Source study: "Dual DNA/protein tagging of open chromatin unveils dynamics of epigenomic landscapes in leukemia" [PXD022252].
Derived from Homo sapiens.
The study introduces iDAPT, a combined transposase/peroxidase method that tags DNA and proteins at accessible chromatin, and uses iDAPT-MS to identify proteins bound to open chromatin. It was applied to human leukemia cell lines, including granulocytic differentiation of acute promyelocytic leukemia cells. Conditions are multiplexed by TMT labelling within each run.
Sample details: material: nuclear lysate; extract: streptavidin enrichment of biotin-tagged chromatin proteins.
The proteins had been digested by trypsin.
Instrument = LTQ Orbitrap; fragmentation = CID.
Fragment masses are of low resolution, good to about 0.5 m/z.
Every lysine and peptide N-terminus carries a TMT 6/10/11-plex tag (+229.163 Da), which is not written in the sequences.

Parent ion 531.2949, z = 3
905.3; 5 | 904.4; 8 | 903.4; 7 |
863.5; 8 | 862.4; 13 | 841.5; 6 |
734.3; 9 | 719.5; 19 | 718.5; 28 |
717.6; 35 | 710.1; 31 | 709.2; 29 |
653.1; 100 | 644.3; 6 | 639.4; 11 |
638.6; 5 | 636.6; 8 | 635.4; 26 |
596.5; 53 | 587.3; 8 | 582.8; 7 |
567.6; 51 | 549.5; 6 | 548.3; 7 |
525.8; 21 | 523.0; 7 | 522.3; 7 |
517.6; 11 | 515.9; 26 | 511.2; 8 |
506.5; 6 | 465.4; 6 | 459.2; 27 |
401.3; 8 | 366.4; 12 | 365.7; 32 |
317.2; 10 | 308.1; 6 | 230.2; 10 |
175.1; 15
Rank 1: NDRDQVSFLIR (prob. 99%)
Modifications: only the fixed ones
Molecular formula: C66[13C]4H115N20[15N]O21
Error: -3.3 ppm
Intensity explained: 58%
Species: Homo sapiens
Ions assigned: 175.1 (y1), 230.2 (b2^2+), 308.1 (b3^2+), 365.7 (b4^2+), 401.3 (y3), 459.2 (b2), 548.3 (y4), 567.6 (y9^2+), 596.5 (b8^2+), 635.4 (y5), 636.6 (y5 iso1), 653.1 (b9^2+), 709.2 (b10^2+), 734.3 (y6), 862.4 (y7), 863.5 (y7 iso1)